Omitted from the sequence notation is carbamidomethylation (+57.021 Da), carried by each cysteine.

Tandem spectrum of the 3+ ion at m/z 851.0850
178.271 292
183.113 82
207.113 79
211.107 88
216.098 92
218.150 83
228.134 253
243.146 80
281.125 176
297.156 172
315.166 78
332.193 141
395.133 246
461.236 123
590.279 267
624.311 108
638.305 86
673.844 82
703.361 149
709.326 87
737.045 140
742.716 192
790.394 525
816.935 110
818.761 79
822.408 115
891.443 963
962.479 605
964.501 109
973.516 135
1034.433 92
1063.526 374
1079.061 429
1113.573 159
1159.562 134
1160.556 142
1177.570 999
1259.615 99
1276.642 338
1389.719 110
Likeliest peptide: LNS[Phospho]PNSNINKLVNTATSIEENAK - 0.99
Modifications: phosphorylation on S3 | Error: +0.2 ppm | Matched intensity: 84% | Neutral mass: 2550.233 Da | Residues whose order the peaks leave open: L1-N2, P4-N5, S6-N9, A22-K23
Labelled peaks: 211.107 b2-17, 216.098 internal-NT, 218.150 y2, 228.134 b2, 243.146 internal-NK, 297.156 b3-98, 315.166 y3-17, 332.193 y3, 395.133 b3, 461.236 y4, 590.279 y5, 638.305 b11^2, 703.361 y6, 709.326 b7-98, 790.394 y7, 822.408 b8-98, 891.443 y8, 962.479 y9, 964.501 y18-18^2, 973.516 y18^2, 1034.433 b9, 1063.526 y10, 1079.061 y20^2, 1113.573 y21-98^2, 1159.562 y11-18, 1160.556 y11-18 iso1, 1177.570 y11, 1259.615 y12-17, 1276.642 y12, 1389.719 y13

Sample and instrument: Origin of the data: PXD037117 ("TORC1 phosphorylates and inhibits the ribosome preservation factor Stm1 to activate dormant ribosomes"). Species listed for the study: Saccharomyces cerevisiae and Homo sapiens. Experimental condition: extract: phosphopeptides (Fe(III)-IMAC enrichment). Analysis was carried out on Orbitrap Fusion Lumos.